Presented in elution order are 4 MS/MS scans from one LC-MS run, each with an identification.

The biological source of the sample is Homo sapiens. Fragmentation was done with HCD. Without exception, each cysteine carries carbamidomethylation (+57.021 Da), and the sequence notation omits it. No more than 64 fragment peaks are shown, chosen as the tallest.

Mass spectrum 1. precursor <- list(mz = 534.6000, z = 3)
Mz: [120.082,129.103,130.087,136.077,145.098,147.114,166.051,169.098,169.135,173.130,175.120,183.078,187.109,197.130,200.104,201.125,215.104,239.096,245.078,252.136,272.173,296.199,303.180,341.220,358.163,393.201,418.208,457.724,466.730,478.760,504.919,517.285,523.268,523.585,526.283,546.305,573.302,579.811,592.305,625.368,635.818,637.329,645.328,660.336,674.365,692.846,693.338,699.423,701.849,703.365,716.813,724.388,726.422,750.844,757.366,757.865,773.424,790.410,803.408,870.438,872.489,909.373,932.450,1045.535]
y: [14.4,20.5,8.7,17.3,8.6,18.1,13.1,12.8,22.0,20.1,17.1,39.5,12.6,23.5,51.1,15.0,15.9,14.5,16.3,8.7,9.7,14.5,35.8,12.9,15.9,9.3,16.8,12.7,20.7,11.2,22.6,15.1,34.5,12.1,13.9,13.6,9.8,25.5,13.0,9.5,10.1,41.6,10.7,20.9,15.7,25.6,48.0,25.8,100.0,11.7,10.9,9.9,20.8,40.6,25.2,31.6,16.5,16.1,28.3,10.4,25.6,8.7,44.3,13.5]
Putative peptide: AQEDLLEEQKDGAR
Certainty: high
Lower-ranked matches: n/a
Precursor neutral mass: 1600.778 Da
Matched peaks: 175.120 y1 | 303.180 y3 | 418.208 y4 | 546.305 y5 | 674.365 y6 | 803.408 y7 | 932.450 y8 | 466.730 y8++ | 1045.535 y9 | 523.268 y9++ | 579.811 y10++ | 637.329 y11++ | 701.849 y12++ | 200.104 b2 | 393.201 y7-H2O++ | 457.724 y8-H2O++ | 692.846 y12-H2O++ | 693.338 y12-NH3++ | 757.366 y13-NH3++ | 183.078 b2-NH3 | 245.078 int. ED | 358.163 int. EDL | 757.865 y13-NH3++ M+1

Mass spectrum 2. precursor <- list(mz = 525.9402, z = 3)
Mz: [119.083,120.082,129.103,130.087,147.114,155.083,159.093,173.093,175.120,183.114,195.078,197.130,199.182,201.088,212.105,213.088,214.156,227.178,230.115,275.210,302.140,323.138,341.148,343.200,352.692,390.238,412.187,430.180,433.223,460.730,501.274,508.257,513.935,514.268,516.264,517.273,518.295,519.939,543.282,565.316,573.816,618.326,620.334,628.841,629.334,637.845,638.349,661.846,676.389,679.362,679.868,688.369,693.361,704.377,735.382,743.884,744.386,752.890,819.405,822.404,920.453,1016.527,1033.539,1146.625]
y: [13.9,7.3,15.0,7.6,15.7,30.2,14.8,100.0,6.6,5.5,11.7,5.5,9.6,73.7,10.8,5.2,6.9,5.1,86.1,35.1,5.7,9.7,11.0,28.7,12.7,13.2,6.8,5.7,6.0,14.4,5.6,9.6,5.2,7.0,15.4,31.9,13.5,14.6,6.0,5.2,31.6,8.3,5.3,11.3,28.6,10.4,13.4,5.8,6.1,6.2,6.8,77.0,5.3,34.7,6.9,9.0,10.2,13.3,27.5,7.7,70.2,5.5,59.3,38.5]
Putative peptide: AETQILTDWQDKK
Certainty: high
Lower-ranked matches: n/a
Precursor neutral mass: 1574.799 Da
Matched peaks: 147.114 y1 | 275.210 y2 | 390.238 y3 | 518.295 y4 | 704.377 y5 | 352.692 y5++ | 819.405 y6 | 920.453 y7 | 460.730 y7++ | 1033.539 y8 | 517.273 y8++ | 1146.625 y9 | 573.816 y9++ | 637.845 y10++ | 688.369 y11++ | 752.890 y12++ | 201.088 b2 | 302.140 b3 | 543.282 b5 | 129.103 y1-H2O | 130.087 y1-NH3 | 501.274 y4-NH3 | 628.841 y10-H2O++ | 629.334 y10-NH3++ | 679.362 y11-H2O++ | 743.884 y12-H2O++ | 412.187 b4-H2O | 638.349 b6-H2O | 173.093 a2 | 519.939 p-H2O+++ | 199.182 int. IL-CO | 212.105 int. TQ-H2O | 227.178 int. IL | 230.115 int. TQ | 343.200 int. TQI | 159.093 imm. W | 679.868 y11-H2O++ M+1 | 744.386 y12-H2O++ M+1

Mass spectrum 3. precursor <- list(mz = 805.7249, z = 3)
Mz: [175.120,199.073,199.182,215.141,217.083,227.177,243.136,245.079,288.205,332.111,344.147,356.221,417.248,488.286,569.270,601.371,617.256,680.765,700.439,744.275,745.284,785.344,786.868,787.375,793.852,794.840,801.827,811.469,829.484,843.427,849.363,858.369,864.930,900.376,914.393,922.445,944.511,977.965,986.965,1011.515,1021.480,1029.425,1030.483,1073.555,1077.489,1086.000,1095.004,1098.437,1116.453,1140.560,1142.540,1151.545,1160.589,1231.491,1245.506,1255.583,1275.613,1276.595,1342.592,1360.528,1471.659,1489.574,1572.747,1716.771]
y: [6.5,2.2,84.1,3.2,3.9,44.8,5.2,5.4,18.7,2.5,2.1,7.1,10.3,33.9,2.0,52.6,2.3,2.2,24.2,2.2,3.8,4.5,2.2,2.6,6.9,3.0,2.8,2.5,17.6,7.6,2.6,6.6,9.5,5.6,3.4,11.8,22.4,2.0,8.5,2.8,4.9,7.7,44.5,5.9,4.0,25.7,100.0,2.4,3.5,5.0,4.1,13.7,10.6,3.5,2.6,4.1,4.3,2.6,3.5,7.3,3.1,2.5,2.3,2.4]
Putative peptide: LLESEDRPAEDSEDEVLAELR
Certainty: high
Lower-ranked matches: n/a
Precursor neutral mass: 2414.153 Da
Matched peaks: 175.120 y1 | 288.205 y2 | 417.248 y3 | 488.286 y4 | 601.371 y5 | 700.439 y6 | 829.484 y7 | 944.511 y8 | 1073.555 y9 | 1160.589 y10 | 1275.613 y11 | 1572.747 y14 | 864.930 y15++ | 922.445 y16++ | 986.965 y17++ | 1030.483 y18++ | 1095.004 y19++ | 1151.545 y20++ | 227.177 b2 | 356.221 b3 | 843.427 b7 | 1011.515 b9 | 1140.560 b10 | 1255.583 b11 | 1471.659 b13 | 793.852 b14++ | 858.369 b15++ | 811.469 y7-H2O | 977.965 y17-H2O++ | 1021.480 y18-H2O++ | 1086.000 y19-H2O++ | 1142.540 y20-H2O++ | 849.363 b15-H2O++ | 199.182 a2 | 199.073 int. ES-H2O | 215.141 int. LE-CO | 217.083 int. ES | 243.136 int. LE | 245.079 int. ED | 332.111 int. SED | 344.147 int. DEV

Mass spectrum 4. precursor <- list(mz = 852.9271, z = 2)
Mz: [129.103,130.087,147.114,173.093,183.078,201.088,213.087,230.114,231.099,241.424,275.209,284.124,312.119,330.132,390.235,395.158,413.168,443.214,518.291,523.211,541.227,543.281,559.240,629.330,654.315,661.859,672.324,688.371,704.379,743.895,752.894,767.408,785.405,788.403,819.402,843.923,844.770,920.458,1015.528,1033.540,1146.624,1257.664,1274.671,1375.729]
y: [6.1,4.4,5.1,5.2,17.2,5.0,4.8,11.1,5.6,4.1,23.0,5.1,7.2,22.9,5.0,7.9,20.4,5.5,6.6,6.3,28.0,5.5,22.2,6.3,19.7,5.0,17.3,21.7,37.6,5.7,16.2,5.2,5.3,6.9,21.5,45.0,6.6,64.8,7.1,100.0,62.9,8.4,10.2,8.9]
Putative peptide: EAETQILTDWQDKK
Certainty: high
Lower-ranked matches: n/a
Precursor neutral mass: 1703.840 Da
Matched peaks: 147.114 y1 | 275.209 y2 | 390.235 y3 | 518.291 y4 | 704.379 y5 | 819.402 y6 | 920.458 y7 | 1033.540 y8 | 1146.624 y9 | 1274.671 y10 | 1375.729 y11 | 688.371 y11++ | 752.894 y12++ | 788.403 y13++ | 201.088 b2 | 330.132 b3 | 559.240 b5 | 672.324 b6 | 785.405 b7 | 129.103 y1-H2O | 130.087 y1-NH3 | 1015.528 y8-H2O | 1257.664 y10-NH3 | 629.330 y10-NH3++ | 743.895 y12-H2O++ | 183.078 b2-H2O | 312.119 b3-H2O | 413.168 b4-H2O | 541.227 b5-H2O | 654.315 b6-H2O | 767.408 b7-H2O | 173.093 a2 | 843.923 p-H2O++ | 213.087 int. ET-H2O | 230.114 int. TQ | 231.099 int. ET